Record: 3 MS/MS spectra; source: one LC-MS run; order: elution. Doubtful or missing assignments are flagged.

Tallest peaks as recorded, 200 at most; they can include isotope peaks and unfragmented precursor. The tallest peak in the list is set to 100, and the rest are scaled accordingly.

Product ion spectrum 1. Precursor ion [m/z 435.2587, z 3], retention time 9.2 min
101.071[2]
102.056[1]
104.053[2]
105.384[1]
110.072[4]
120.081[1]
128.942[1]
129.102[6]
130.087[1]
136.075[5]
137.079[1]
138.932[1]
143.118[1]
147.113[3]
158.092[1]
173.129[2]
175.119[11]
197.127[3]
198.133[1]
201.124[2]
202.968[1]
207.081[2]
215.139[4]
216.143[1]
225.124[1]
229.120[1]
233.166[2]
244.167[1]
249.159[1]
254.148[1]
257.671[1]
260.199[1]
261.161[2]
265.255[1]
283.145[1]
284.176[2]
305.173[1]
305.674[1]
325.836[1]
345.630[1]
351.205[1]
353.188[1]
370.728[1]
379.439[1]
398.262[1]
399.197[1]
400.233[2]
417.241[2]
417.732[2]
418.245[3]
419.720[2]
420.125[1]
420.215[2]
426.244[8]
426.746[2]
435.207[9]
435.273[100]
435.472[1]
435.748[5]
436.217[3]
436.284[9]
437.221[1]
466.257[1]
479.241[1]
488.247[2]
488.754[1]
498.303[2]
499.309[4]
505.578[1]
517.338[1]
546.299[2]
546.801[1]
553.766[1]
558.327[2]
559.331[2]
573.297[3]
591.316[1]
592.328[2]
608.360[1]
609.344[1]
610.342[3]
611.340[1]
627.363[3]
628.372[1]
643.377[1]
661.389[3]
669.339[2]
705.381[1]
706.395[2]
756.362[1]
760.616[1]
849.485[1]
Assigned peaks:
y1 147.113
y2 260.199
y5 517.338
y7 661.389
b2++ 129.102
b6 643.377
y1-NH3 130.087
y4-NH3++ 201.124
imm(E) 102.056
Hits: {"KKGEVTGSVSAIK": "likely"}

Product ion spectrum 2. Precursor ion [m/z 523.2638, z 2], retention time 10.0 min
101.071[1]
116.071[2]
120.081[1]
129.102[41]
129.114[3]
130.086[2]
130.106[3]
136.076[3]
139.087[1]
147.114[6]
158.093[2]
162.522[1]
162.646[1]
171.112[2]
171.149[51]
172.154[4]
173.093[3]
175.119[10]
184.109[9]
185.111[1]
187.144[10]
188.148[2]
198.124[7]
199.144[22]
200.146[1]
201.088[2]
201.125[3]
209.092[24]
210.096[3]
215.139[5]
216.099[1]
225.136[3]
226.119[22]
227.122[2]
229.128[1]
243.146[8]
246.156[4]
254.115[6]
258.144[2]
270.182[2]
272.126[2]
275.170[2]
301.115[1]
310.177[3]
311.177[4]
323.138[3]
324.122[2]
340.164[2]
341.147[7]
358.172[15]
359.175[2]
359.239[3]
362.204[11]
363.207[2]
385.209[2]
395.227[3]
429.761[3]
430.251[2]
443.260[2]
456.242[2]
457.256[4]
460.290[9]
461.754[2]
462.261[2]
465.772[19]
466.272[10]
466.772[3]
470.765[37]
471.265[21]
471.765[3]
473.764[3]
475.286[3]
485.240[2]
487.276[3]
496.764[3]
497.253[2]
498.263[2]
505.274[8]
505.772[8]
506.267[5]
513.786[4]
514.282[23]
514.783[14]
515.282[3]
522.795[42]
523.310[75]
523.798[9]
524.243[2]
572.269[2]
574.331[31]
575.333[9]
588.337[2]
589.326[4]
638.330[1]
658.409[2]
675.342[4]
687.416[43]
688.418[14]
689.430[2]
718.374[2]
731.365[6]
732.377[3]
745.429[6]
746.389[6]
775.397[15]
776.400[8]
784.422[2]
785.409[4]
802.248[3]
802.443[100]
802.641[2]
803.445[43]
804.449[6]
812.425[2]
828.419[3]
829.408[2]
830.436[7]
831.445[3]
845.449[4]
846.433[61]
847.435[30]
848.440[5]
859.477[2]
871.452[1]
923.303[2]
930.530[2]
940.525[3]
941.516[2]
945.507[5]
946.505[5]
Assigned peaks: no assignments
Hits: no confident match
Some peaks fit a peptide that may have been co-isolated: VVAGENISQK/2 at m/z 522.79, with y1 147.114, b2 199.144, b3 270.182, y2 275.170, y3 362.204, b5 456.242, y4 475.286, y5 589.326, y6 718.374, y7 775.397, y8 846.433

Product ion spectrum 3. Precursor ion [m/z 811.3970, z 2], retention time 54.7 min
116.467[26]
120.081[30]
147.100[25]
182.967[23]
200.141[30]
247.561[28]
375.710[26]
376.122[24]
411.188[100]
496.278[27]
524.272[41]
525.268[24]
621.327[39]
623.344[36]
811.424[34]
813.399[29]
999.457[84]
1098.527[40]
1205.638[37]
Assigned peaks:
y7 813.399
y9 999.457
y10 1098.527
b4 411.188
b5 524.272
b6 623.344
a5 496.278
imm(F) 120.081
Hits: {"(-17.03)-QLADLVDAYAAGEFR": "very likely"}

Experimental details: The study covers Cellulophaga lytica and Pseudosulfitobacter pseudonitzschiae. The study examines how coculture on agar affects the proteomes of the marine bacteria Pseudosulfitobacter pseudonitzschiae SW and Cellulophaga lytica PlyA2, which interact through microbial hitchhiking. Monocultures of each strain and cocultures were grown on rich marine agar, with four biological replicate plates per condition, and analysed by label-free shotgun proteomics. Sample conditions: material: cells from agar colonies; medium: RMAR agar (1.2% agar). Digestion was done with trypsin. Instrument: Orbitrap Exploris 480 (fragmentation by HCD).